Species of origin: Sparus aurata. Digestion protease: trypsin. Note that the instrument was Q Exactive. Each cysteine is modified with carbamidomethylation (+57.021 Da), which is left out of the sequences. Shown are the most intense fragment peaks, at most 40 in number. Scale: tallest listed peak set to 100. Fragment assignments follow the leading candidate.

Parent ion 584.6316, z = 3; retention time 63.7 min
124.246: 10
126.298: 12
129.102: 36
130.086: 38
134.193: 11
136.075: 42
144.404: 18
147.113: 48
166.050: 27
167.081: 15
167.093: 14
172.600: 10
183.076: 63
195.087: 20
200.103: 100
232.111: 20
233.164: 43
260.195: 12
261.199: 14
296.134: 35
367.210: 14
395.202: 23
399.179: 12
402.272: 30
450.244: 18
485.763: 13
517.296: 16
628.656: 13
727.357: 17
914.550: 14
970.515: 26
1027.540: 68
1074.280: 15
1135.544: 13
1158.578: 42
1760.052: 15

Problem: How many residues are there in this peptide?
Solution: Length: 17 residues.

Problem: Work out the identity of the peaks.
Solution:
m/z 147.113: y1
m/z 260.195: y2
m/z 402.272: y4
m/z 517.296: y5
m/z 970.515: y9
m/z 485.763: y9^2
m/z 1027.540: y10
m/z 1158.578: y11
m/z 727.357: y14^2
m/z 200.103: b2
m/z 129.102: y1-H2O
m/z 130.086: y1-NH3
m/z 183.076: b2-NH3
m/z 167.093: int GH-CO
m/z 195.087: int GH
m/z 296.134: int TGH
m/z 395.202: int VTGH

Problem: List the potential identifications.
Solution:
1. AQVTGHMGPDQLDAALK, probability 99%